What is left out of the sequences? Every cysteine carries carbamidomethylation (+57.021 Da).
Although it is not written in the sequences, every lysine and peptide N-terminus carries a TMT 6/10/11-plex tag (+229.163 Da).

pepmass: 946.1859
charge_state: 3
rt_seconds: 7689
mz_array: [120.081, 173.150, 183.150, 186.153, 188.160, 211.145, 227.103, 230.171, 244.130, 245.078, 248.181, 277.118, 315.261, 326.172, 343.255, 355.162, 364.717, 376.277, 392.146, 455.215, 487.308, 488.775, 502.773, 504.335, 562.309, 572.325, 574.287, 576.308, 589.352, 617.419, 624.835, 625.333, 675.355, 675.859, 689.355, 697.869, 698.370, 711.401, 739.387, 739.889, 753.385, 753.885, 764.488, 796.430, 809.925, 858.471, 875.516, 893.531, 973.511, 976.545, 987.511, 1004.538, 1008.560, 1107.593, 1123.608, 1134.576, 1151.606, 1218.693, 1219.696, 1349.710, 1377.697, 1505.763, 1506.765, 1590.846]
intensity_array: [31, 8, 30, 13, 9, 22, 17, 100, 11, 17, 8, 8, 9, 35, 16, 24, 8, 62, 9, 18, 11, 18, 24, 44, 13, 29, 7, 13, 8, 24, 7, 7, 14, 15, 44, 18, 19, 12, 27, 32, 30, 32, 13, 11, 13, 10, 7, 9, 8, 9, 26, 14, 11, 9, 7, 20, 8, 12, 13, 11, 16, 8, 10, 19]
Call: INDRFEFPEQLPLDEFLQK
Estimated confidence: 0.99
Next best: none close
Modified residues: only the fixed ones
Calculated monoisotopic mass: 2835.5213 Da
Matched intensity: 77%
Bonds covered: 15 of 18
Species: Mus musculus
Residues whose order the peaks leave open: N2-D3, F5-E6, P12-L13
What each peak is: 120.081 immonium F, 183.150 int LP-CO, 211.145 int LP, 227.103 int PE, 230.171 whole tag, 245.078 int DE, 277.118 int FE, 315.261 a1, 326.172 int PLD, 343.255 b1, 355.162 int PEQ, 364.717 b4^2, 376.277 y1, 392.146 int DEF, 455.215 int PLDE, 487.308 y2-NH3, 502.773 b6^2, 504.335 y2, 572.325 b3, 576.308 b7^2, 617.419 y3, 624.835 b8^2, 625.333 b8^2 isotope, 689.355 b9^2, 711.401 b4-NH3, 753.385 b10^2, 753.885 b10^2 isotope, 764.488 y4, 809.925 b11^2, 858.471 b5-NH3, 875.516 y5-H2O, 893.531 y5, 976.545 a6, 987.511 b6-NH3, 1004.538 b6, 1008.560 y6, 1123.608 a7, 1134.576 b7-NH3, 1151.606 b7, 1218.693 y8, 1219.696 y8 isotope, 1349.710 a9, 1377.697 b9, 1505.763 b10, 1506.765 b10 isotope

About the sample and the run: In terms of species, the sample is from Mus musculus. The enzyme used for digestion was trypsin. Mass spectrometer used: Orbitrap Fusion Lumos.